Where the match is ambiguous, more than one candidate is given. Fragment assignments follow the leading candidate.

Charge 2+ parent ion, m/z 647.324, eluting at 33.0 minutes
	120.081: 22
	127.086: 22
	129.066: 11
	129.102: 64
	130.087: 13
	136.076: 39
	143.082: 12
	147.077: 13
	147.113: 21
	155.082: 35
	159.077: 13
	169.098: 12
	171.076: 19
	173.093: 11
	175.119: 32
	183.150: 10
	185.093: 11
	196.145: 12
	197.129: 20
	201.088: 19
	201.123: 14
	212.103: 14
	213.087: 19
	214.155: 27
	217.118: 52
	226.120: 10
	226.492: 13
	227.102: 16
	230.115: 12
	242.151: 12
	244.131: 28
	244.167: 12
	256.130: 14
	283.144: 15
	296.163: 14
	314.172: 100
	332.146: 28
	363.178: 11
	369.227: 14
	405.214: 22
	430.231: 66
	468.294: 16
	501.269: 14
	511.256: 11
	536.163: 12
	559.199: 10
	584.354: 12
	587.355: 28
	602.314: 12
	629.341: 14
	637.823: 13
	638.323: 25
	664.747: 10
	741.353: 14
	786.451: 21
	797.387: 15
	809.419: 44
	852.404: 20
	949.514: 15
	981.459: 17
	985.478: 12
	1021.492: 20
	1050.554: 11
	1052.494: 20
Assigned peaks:
129.10: y1-H2O
130.09: y1-NH3
136.08: immonium Y
147.11: y1
214.16: a2
226.12: int(APG)
242.15: b2
296.16: b3-NH3
314.17: int(LAE)
430.23: y4
501.27: y5
511.26: b5-H2O
602.31: y6
638.32: precursor-H2O(2+)
852.40: y8
981.46: y9
1052.49: y10
Proposed peptide: QLAESYTAPGEK (99%)
PTMs: none; Theoretical neutral mass: 1292.6248 Da; From protein: Solute carrier family 25 (Mitochondrial citrate transporter), member 1 (SEUCBS140593_010209, A0ABP0D286); Position in protein: 195-206; Neutral mass: 1292.633 Da; Residues whose order the peaks leave open: Q1-L2, S5-Y6, P9-E11

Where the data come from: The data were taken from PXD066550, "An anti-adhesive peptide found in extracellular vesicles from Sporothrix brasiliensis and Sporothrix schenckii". Origin (species): Sporothrix sp. enzyme=trypsin. Mass spectrometer: Orbitrap Exploris 480. Fragmentation method: HCD.